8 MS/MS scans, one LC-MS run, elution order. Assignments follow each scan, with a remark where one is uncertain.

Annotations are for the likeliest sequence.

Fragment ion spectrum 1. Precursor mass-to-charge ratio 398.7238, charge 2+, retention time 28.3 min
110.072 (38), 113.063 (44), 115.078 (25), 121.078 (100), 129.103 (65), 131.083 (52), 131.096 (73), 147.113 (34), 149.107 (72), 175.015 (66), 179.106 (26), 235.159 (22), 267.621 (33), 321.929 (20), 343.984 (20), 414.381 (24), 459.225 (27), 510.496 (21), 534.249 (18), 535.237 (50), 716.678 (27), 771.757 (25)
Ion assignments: none made
Proposed peptides: no confident match
Neutral mass: 795.433 Da

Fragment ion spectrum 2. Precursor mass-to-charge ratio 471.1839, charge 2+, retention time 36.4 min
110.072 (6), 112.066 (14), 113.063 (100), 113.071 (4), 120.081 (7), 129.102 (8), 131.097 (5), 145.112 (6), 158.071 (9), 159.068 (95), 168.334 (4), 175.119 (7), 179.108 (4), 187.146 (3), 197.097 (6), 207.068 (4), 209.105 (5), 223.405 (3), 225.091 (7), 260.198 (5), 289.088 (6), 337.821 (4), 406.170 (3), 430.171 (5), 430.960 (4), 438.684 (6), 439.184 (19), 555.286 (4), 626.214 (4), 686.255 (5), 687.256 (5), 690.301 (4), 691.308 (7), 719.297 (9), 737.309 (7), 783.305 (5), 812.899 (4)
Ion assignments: none made
Proposed peptides: no reliable match
Neutral mass: 940.353 Da

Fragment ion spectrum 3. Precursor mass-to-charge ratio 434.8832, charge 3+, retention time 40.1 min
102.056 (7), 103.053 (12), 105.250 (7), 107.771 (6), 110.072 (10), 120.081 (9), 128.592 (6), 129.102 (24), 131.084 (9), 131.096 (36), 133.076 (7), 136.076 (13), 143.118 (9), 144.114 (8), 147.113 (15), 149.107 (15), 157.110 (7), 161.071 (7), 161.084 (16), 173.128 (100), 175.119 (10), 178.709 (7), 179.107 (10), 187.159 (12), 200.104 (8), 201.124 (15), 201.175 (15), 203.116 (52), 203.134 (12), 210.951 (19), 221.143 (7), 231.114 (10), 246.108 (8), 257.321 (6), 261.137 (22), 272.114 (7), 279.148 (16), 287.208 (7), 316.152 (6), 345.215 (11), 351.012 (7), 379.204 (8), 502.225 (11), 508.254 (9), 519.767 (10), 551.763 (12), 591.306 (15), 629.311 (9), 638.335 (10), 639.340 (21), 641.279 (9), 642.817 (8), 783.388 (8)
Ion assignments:
173.128: a(2)
129.102: y(1)-H2O
201.124: b(2)
147.113: y(1)
551.763: y(10) 2+
345.215: y(3)
519.767: y(10)-CH4SO 2+
110.072: Imm-H
629.311: y(5)
508.254: y(9) 2+
246.108: int(SGT)
102.056: Imm-E
Proposed peptides:
1) SISGTEVHM[Oxidation]PTK (prob. 65%)
Neutral mass: 1301.628 Da

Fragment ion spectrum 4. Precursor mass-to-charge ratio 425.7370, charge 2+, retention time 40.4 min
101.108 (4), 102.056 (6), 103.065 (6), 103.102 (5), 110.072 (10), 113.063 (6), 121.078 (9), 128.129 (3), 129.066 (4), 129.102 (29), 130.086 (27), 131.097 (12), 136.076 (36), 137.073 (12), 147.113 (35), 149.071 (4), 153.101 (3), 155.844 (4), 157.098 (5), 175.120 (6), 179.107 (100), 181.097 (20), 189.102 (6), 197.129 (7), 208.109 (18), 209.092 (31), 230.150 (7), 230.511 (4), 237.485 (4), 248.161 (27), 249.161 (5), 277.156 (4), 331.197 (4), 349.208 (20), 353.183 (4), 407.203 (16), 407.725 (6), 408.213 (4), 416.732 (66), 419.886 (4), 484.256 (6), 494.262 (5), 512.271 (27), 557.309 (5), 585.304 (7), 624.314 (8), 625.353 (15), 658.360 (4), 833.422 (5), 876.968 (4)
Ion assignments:
416.732: precursor-H2O 2+
136.076: Imm-Y
147.113: y(1)
209.092: b(2)-NH3
129.102: y(1)-H2O
130.086: y(1)-NH3
512.271: y(4)
248.161: y(2)
349.208: y(3)
208.109: b(2)-H2O
625.353: y(5)
230.150: y(2)-H2O
585.304: b(5)-H2O
484.256: b(4)-H2O
494.262: y(4)-H2O
249.161: int(IY-CO)
331.197: y(3)-H2O
101.108: Imm-K
277.156: int(IY)
Proposed peptides:
1) QPIYTTK (prob. 98%)
Elemental formula: C39H63N9O12
Neutral mass: 849.459 Da

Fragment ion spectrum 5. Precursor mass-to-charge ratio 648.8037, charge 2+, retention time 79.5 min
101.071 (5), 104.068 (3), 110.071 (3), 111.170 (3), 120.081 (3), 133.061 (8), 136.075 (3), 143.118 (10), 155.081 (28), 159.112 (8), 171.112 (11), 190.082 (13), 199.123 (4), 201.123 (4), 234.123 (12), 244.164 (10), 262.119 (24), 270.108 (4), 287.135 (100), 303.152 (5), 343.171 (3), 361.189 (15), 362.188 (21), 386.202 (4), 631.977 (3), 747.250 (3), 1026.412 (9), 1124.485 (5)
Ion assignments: none made
Proposed peptides: unknown
Neutral mass: 1295.593 Da

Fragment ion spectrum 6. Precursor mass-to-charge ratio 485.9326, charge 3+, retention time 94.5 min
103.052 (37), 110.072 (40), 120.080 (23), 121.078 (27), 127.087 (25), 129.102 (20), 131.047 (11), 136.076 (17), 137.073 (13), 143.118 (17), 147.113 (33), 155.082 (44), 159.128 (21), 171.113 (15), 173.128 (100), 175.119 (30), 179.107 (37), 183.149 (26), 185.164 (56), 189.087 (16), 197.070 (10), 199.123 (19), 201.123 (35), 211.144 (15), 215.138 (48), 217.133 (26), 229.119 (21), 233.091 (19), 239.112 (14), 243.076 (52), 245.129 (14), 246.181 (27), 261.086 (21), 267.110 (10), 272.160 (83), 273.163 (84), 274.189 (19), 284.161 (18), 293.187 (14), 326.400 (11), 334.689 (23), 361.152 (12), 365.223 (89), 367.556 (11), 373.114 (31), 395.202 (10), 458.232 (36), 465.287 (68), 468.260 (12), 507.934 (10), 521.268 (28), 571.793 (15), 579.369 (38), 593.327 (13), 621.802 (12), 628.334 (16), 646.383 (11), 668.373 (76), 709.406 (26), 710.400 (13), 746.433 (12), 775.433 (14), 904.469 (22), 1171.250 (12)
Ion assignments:
173.128: a(2)
110.072: Imm-H
201.123: b(2)
175.119: y(1)
521.268: y(9) 2+
904.469: y(8)
628.334: y(11) 2+
571.793: y(10) 2+
775.433: y(7)
646.383: y(6)
Proposed peptides:
1) SLLTHEEGVTTLR (prob. 98%)
Elemental formula: C62H106N18O22
Neutral mass: 1454.776 Da

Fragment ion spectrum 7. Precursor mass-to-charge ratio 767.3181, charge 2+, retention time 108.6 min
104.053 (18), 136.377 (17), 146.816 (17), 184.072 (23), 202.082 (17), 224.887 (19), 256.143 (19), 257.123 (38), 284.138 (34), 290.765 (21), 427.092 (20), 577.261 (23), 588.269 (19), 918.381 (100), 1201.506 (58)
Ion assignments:
918.381: y(8)
1201.506: y(10)
284.138: int(PW)
184.072: b(3)-H2O
256.143: int(PW-CO)
104.053: Imm-M
202.082: b(3)
Proposed peptides:
1) GSGMPWPGDESEER (prob. 60%)
Neutral mass: 1532.622 Da

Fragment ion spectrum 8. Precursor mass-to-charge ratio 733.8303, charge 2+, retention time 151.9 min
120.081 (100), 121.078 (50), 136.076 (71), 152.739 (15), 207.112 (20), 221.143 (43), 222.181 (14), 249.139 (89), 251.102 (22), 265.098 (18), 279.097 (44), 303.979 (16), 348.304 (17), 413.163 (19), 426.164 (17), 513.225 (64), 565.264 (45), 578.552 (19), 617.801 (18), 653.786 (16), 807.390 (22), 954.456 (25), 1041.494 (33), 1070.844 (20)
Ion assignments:
120.081: Imm-F
136.076: Imm-Y
565.264: y(5)
279.097: b(2)
1041.494: y(9)
954.456: y(8)
251.102: a(2)
807.390: y(7)
426.164: b(3)
Proposed peptides:
1) YDFSFEIGDM[Oxidation]VK (prob. 90%)
Elemental formula: C67H95N13O22S
Neutral mass: 1465.646 Da

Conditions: The biological source of the sample is Physcomitrium patens. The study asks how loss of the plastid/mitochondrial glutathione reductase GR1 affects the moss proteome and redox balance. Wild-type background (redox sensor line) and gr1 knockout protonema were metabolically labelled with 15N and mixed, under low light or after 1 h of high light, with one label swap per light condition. Experimental condition: material: protonema; treatment: low light; mixed genotypes: wild type background (plastid roGFP2 sensor line) and gr1 knockout. Digestion of the proteins employed trypsin. Setup: Q Exactive, HCD.